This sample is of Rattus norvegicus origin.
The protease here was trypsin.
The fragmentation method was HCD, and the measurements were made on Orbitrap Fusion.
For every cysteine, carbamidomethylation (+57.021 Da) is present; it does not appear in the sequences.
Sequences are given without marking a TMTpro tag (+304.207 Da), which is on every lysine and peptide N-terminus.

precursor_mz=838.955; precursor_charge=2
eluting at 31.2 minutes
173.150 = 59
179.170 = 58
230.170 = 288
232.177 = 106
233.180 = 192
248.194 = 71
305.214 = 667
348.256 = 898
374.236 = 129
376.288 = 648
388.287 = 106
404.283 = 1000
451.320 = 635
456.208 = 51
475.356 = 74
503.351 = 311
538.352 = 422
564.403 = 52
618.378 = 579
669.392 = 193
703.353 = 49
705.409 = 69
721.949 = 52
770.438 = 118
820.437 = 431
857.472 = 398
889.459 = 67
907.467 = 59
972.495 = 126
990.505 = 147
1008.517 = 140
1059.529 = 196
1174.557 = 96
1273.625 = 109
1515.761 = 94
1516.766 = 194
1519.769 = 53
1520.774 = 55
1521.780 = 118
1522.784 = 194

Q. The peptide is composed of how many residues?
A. 10 residues.

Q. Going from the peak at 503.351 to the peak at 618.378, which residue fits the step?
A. A gap of 115.027 fits aspartate (D), residue mass 115.027.

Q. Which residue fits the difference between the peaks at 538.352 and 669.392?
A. Peak-to-peak difference 131.040; matches methionine (M), residue mass 131.040.

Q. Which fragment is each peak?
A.
305.21,intact tag
376.29,a1
404.28,b1
451.32,y1
475.36,a2
503.35,b2
538.35,y2
618.38,b3
669.39,y3
705.41,b4
770.44,y4
820.44,b5
857.47,y5
889.46,b6-H2O
907.47,b6
972.50,y6
990.51,b7-H2O
1008.52,b7
1059.53,y7
1174.56,y8
1273.63,y9

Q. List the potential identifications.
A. VVDSDSTMSK
Confidence: 99%
Next best: n/a

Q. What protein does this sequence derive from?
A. Amyloid beta precursor like protein 2 (Aplp2, P15943), residues 208 to 217.